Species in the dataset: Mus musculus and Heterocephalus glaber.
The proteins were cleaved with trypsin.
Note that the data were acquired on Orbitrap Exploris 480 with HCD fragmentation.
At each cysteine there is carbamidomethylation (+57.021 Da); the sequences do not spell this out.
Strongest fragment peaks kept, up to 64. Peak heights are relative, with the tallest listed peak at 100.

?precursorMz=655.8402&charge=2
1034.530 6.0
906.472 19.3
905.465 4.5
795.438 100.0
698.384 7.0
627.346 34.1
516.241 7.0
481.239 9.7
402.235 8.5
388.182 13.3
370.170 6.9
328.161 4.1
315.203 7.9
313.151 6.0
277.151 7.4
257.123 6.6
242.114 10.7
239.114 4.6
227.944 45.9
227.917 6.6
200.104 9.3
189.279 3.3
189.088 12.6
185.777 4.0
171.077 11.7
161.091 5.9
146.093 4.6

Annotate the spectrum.
mz,ion
315.203,y_3
402.235,y_4
627.346,y_6
698.384,y_7
795.438,y_8
189.088,b_2
388.182,b_4
516.241,b_5
906.472,y_9-NH3
1034.530,y_10-NH3
171.077,b_2-H2O
242.114,b_3-H2O
370.170,b_4-H2O
161.091,a_2
200.104,int. AQ
257.123,int. QQ
313.151,int. PQS
328.161,int. AQQ
481.239,int. PAPQS

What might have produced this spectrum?
STAQQPAPQSPAK - very high, 99%